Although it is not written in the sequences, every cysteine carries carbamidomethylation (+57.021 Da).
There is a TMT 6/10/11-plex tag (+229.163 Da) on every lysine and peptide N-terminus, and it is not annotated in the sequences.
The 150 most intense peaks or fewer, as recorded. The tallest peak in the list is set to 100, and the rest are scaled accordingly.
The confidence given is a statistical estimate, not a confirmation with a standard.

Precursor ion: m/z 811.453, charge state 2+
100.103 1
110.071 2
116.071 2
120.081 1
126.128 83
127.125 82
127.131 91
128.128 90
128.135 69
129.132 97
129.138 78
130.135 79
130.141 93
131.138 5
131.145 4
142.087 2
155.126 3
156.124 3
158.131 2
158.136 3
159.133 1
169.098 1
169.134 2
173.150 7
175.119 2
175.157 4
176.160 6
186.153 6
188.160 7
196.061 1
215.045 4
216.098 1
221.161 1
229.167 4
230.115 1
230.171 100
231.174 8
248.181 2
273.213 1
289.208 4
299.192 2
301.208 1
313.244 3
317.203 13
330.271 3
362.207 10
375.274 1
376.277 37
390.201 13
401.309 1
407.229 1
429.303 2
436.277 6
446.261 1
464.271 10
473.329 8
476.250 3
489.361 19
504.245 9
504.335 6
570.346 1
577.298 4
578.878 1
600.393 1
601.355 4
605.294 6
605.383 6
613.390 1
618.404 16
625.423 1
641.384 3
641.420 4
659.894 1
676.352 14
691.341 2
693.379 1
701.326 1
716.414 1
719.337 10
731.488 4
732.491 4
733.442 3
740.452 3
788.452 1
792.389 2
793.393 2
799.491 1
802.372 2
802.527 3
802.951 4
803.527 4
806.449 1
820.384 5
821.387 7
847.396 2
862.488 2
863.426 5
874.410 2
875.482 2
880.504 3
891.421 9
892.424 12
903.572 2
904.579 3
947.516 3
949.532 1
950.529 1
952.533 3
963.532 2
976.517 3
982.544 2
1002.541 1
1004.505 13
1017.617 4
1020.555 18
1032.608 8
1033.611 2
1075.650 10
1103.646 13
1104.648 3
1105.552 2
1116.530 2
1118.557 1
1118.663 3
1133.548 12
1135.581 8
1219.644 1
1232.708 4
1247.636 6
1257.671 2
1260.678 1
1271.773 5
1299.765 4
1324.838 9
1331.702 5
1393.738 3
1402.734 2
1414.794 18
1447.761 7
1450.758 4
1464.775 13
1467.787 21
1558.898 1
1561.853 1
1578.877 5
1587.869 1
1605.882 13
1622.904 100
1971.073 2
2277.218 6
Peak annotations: 126.128 is tag reporter, 127.125 is tag reporter, 127.131 is tag reporter, 128.128 is tag reporter, 128.135 is tag reporter, 129.132 is tag reporter, 129.138 is tag reporter, 130.135 is tag reporter, 130.141 is tag reporter, 131.138 is tag reporter, 131.145 is tag reporter, 230.171 is whole tag, 231.174 is whole tag M+1, 362.207 is a1, 376.277 is y1, 390.201 is b1, 476.250 is a2, 489.361 is y2, 504.245 is b2, 577.298 is a3, 600.393 is y3-H2O, 605.294 is b3, 618.404 is y3, 691.341 is a4, 701.326 is b4-H2O, 719.337 is b4, 731.488 is y4, 792.389 is a5, 802.372 is b5-H2O, 802.527 is y5, 820.384 is b5, 863.426 is a6, 891.421 is b6, 903.572 is y6, 976.517 is a7, 1004.505 is b7, 1017.617 is y7, 1105.552 is a8, 1116.530 is b8-NH3, 1118.663 is y8, 1133.548 is b8, 1232.708 is y9
Putative peptide: CNTNTAIELK - 99%
Monoisotopic mass: 1620.8911 Da | Explained intensity: 67% | Bonds covered: 9 of 9 | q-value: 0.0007 | Species: Homo sapiens | Measured neutral mass: 1620.891 Da

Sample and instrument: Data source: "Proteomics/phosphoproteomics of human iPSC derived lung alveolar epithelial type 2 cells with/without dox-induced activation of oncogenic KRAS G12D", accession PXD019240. The biological source of the sample is Homo sapiens. Experimental condition: strain: iPSC line with NKX2-1 GFP and SFTPC tdTomato reporters; material: iPSC-derived alveolar epithelial type 2 cells; genotype: doxycycline-inducible KRAS G12D in AAVS1; extract: whole proteome; tmt mix: doxycycline vs vehicle. Enzyme used for proteolysis: trypsin. Mass spectrometer used: Q Exactive HF-X. Multiply charged fragments may be listed at their singly charged m/z, since the data were charge-deconvoluted.